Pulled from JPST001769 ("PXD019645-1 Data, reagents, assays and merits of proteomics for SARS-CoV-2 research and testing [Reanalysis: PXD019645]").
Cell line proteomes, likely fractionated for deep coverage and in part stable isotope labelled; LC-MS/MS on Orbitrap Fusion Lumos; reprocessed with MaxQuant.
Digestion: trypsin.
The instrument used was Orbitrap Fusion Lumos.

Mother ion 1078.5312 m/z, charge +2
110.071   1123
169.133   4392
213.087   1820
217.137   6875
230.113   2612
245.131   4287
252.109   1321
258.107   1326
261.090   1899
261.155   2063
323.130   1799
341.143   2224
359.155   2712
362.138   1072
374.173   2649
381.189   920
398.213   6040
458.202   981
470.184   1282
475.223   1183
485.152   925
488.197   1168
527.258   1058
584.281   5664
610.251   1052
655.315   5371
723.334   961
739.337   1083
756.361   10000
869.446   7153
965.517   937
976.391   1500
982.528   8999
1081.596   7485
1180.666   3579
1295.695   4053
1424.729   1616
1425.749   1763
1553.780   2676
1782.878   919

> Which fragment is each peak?
756.361 y7
982.528 y9
1081.596 y10
869.446 y8
217.137 a2
398.213 y3
584.281 y5
655.315 y6
245.131 b2
1295.695 y12
1180.666 y11
359.155 ETQ internal
1553.780 y14
374.173 b3
230.113 TQ internal
341.143 ETQ-H2O internal
261.155 y2
261.090 ME internal
1424.729 y13
976.391 b8
258.107 QE internal
252.109 HN internal
475.223 b4
488.197 ETQE internal
110.071 imm H
739.337 y7-NH3
362.138 MET internal
527.258 y4
381.189 y3-NH3
1782.878 y16

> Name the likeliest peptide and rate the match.
LMETQEEDVVLLTAGEHNK, probability 0.99